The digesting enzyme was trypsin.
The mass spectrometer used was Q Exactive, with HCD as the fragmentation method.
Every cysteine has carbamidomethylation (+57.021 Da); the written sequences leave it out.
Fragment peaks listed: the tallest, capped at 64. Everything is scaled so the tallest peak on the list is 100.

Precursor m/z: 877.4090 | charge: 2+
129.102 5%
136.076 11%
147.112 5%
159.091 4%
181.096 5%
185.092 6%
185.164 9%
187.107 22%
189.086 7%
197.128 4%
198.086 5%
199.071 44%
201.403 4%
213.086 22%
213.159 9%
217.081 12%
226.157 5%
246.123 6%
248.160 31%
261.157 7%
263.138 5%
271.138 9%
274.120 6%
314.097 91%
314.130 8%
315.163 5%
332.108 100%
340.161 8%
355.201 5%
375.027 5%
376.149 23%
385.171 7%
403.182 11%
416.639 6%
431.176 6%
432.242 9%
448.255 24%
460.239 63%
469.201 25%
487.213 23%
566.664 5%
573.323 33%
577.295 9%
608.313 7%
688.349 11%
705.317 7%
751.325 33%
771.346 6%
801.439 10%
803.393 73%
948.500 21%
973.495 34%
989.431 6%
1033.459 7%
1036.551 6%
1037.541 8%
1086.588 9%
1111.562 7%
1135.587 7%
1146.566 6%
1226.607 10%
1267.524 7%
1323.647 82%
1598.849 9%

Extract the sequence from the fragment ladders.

Charge 2+ and m/z 877.4090 put the neutral mass of the precursor at 1752.803 Da.

y series, read from the C-terminus, starting from water plus a proton (19.018):
y1 147.112: +128.094 = K
y2 248.160: +101.048 = T
y4 460.239: +212.079 = tentatively D + P, order unknown
y5 573.323: +113.084 = L/I
y6 688.349: +115.026 = D
y7 801.439: +113.090 = L/I
y8 948.500: +147.061 = F
y9 1111.562: +163.062 = Y
y11 1323.647: +212.085 = tentatively D + P, order unknown
From the last y ion to the intact peptide (MH+): 430.16 = unidentified residues

Starting from a proton (1.007), the b series reads from the N-terminus:
b2 217.081: +216.074 = tentatively D + T, or E + S, order unknown
b3 332.108: +115.027 = D
b4 431.176: +99.068 = V

That gives [gap 216.074]DV[gap 212.085]YFLDL[gap 212.079]TK; these steps do not settle the rest. L = Leu or Ile.

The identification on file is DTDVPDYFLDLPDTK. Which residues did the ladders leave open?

DT accounts for the 216.074 gap (calc. 216.075).
PD accounts for the 212.085 gap (calc. 212.080).
PD accounts for the 212.079 gap (calc. 212.080).
The peptide's calculated mass is 1752.809 Da.

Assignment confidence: confident, 99%
Fragment annotation:
332.108	b3
314.097	b3-H2O
1323.647	y11
460.239	y4
199.071	b2-H2O
573.323	y5
751.325	internal PDYFLD
248.160	y2
376.149	internal PDY
213.086	internal PD
948.500	y8
217.081	b2
136.076	immonium Y
688.349	y6
403.182	a4
801.439	y7
189.086	a2
1111.562	y9
261.157	internal FL
185.092	internal PD-CO
431.176	b4
129.102	y1-H2O
147.112	y1
197.128	internal VP